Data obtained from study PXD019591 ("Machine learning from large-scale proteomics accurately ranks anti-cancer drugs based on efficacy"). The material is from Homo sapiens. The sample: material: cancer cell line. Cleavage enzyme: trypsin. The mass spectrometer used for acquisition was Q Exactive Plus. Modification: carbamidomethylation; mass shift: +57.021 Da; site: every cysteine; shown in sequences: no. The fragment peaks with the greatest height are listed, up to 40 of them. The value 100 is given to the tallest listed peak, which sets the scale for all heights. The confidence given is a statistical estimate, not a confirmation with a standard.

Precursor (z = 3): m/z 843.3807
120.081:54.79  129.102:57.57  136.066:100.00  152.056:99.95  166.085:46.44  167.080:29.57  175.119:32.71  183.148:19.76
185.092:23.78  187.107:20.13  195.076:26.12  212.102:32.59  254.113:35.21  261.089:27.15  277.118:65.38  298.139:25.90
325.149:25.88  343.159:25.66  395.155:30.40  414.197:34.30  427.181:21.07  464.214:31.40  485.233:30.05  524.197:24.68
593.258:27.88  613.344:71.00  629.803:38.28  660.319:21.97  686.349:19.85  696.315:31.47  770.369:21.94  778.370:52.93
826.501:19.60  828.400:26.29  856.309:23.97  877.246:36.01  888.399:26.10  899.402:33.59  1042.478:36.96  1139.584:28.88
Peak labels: 166.085 y1+; 856.309 y7+; 629.803 b11++; 686.349 b12++; 277.118 y2-H2O+; 778.370 b14-H2O++; 828.400 b15-NH3++; 298.139 int. PAE; 343.159 int. NLD; 427.181 int. PAEE; 120.081 imm(F)
Hits:
1. KPLSTHSTEYNLDSVPS[Phospho]PAEEF: uncertain
2. KPLSTHSTEYNLDS[Phospho]VPSPAEEF: outside chance
These differ only in where the modification sits.
Precursor neutral mass: 2527.120 Da